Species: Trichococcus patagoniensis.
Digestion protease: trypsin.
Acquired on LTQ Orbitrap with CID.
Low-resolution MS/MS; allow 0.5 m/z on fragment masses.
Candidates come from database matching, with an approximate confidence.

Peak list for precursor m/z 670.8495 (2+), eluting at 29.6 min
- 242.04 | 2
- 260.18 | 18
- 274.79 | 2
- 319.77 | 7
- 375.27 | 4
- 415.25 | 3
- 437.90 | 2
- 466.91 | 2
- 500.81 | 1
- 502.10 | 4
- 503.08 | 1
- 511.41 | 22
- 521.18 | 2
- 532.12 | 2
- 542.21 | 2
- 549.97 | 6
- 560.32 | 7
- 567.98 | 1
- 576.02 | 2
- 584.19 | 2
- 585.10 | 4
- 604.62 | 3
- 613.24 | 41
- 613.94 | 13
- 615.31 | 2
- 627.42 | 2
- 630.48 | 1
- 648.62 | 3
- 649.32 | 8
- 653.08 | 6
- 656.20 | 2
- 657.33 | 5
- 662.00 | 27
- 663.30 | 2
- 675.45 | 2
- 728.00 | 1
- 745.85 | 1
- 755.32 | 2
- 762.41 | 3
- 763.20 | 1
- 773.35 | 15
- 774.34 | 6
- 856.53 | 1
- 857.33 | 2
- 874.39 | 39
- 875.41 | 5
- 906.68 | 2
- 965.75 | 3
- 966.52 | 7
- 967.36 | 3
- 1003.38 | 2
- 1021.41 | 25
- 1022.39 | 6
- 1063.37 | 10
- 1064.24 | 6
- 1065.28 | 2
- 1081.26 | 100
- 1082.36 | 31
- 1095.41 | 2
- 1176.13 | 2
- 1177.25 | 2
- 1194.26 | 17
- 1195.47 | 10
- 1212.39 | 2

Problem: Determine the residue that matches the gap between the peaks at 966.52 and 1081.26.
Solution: For a gap of 114.74, the match is aspartate (D), with residue mass 115.03.

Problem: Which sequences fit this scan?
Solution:
1) DGFFTVNGKDIK (prob. 99%)

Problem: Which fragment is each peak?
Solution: y2 260.18 | y3 375.27 | b4 466.91 | y9(2+) 511.41 | b5-H2O 549.97 | y5 560.32 | y11(2+) 613.24 | b6-H2O 649.32 | y6-H2O 656.20 | y6-NH3 657.33 | parent-H2O(2+) 662.00 | y7 773.35 | y7 M+1 774.34 | y8 874.39 | y8 M+1 875.41 | b9 966.52 | b9 M+1 967.36 | y9-H2O 1003.38 | y9 1021.41 | y9 M+1 1022.39 | b10-H2O 1063.37 | b10 1081.26 | b10 M+1 1082.36 | b11 1194.26